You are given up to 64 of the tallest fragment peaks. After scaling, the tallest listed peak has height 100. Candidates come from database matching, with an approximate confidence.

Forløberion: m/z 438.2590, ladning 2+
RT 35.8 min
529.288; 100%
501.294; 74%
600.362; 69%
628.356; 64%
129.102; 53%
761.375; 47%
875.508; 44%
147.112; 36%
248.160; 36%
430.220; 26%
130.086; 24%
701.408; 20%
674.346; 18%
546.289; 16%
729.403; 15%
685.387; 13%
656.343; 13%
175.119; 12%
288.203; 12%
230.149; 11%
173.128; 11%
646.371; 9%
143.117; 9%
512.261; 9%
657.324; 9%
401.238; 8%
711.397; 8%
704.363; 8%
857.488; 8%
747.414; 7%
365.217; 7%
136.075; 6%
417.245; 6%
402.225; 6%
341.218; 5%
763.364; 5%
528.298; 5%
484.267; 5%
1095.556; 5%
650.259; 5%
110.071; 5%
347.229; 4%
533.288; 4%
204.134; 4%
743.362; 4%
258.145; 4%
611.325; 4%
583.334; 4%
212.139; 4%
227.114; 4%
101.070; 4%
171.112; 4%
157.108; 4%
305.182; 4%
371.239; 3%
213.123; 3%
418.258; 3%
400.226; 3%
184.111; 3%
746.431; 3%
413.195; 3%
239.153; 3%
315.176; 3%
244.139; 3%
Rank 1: RSWVVTK [0.99]
Calculated mass: 874.5025 Da; Mass error: +1.1 ppm; Intensity explained: 66%; Bonds covered: 5 of 6; Neutral mass: 874.503 Da; Stretches of unproven order: R1-S2
Peak identities: {"529.288": "b(4)", "501.294": "a(4)", "600.362": "a(5)", "628.356": "b(5)", "129.102": "y(1)-18", "875.508": "p", "147.112": "y(1)", "248.160": "y(2)", "430.220": "b(3)", "130.086": "y(1)-17", "701.408": "a(6)", "729.403": "b(6)", "230.149": "y(2)-18", "512.261": "b(4)-17", "711.397": "b(6)-18", "402.225": "a(3)", "347.229": "y(3)", "611.325": "b(5)-17", "227.114": "b(2)-17", "413.195": "b(3)-17", "244.139": "b(2)"}

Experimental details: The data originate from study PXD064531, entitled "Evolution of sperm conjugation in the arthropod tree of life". Experimental condition: organism: Cuerna striata; material: spermatostyles (pooled from several males); extract: SDS-PAGE gel slice, in-gel tryptic digest; fraction: gel slice 3. The digesting enzyme was trypsin. MS/MS acquired on Orbitrap Fusion Lumos.